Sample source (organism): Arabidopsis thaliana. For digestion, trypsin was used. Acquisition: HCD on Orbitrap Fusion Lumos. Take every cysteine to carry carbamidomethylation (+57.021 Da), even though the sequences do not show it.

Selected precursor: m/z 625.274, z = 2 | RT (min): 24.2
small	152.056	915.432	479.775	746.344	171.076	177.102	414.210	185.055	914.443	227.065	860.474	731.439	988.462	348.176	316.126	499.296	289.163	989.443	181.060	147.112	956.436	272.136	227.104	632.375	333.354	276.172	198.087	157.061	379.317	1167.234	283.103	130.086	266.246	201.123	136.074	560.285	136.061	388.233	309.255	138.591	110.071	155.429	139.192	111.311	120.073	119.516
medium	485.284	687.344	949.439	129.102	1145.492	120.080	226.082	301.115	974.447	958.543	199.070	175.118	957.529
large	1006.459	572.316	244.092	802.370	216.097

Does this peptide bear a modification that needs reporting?
None to report.

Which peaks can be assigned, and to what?
m/z 175.118: y1 +R
m/z 289.163: y2 +N
m/z 388.233: y3 +V
m/z 485.284: y4 +P
m/z 572.316: y5 +S
m/z 687.344: y6 +D
m/z 802.370: y7 +D
m/z 949.439: y8 +F
m/z 1006.459: y9 +G
m/z 244.092: b2 +NE
m/z 301.115: b3 +G
m/z 272.136: y2-NH3
m/z 989.443: y9-NH3
m/z 226.082: b2-H2O
m/z 227.065: b2-NH3
m/z 283.103: b3-H2O
m/z 216.097: a2
m/z 120.080: imm(F)

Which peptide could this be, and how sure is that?
NEGFDDSPVNR 99%